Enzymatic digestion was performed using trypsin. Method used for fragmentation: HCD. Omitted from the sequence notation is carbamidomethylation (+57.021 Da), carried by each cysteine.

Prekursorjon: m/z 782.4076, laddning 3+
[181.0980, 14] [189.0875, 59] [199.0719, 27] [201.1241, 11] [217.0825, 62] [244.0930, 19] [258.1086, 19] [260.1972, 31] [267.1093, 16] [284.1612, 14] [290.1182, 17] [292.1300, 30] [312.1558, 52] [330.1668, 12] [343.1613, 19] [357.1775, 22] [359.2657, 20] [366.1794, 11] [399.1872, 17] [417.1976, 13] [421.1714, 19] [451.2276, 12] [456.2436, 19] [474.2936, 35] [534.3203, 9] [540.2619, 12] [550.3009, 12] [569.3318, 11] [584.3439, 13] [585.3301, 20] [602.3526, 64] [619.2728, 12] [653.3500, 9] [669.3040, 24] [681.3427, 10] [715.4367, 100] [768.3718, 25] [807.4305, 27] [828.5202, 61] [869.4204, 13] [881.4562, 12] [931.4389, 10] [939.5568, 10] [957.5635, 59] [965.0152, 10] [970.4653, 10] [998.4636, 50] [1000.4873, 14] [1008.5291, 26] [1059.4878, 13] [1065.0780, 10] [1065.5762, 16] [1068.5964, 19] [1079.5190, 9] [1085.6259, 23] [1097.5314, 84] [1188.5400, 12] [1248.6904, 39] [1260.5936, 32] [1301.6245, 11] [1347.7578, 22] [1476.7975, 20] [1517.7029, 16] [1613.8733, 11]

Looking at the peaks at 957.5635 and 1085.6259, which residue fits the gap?
They sit 128.0624 apart, and that matches glutamine (Q) (residue mass 128.0586).

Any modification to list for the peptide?
No modifications to list.

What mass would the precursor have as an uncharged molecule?
In daltons, 2344.201, from (m/z − 1.00728) × 3.

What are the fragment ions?
- y2 +LK, 260.20
- y3 +V, 359.27
- y4 +D, 474.29
- y5 +Q, 602.35
- y6 +I, 715.44
- y7 +L, 828.52
- y8 +E, 957.56
- y9 +Q, 1085.63
- y10 +Y, 1248.69
- y11 +V, 1347.76
- y12 +E, 1476.80
- y13^2 +H, 807.43
- y16^2 +MAI, 965.02
- y17^2 +S, 1008.53
- y18^2 +L, 1065.08
- b2 +DT, 217.08
- b3 +L, 330.17
- b4 +S, 417.20
- b6 +MA, 619.27
- b8 +IH, 869.42
- b9 +E, 998.46
- b10 +V, 1097.53
- b11 +Y, 1260.59
- b13 +QE, 1517.70
- y5-H2O, 584.34
- y5-NH3, 585.33
- y8-H2O, 939.56
- y9-NH3, 1068.60
- b2-H2O, 199.07
- b3-H2O, 312.16
- b4-H2O, 399.19
- b10-H2O, 1079.52
- b10-H2O^2, 540.26
- a2, 189.09
- a9, 970.47
- LS internal, 201.12
- QD internal, 244.09
- QE internal, 258.11
- HE internal, 267.11
- SMA internal, 290.12
- YQ internal, 292.13
- QDV internal, 343.16
- IQD internal, 357.18
- HEV internal, 366.18
- YQE internal, 421.17
- AIHE internal, 451.23
- IQDV internal, 456.24
- y18^2 M+1, 1065.58

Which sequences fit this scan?
DTLSMAIHEVYQELIQDVLK
P(correct): 99%

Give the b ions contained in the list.
b2, b3, b4, b6, b8, b9, b10, b11 and b13.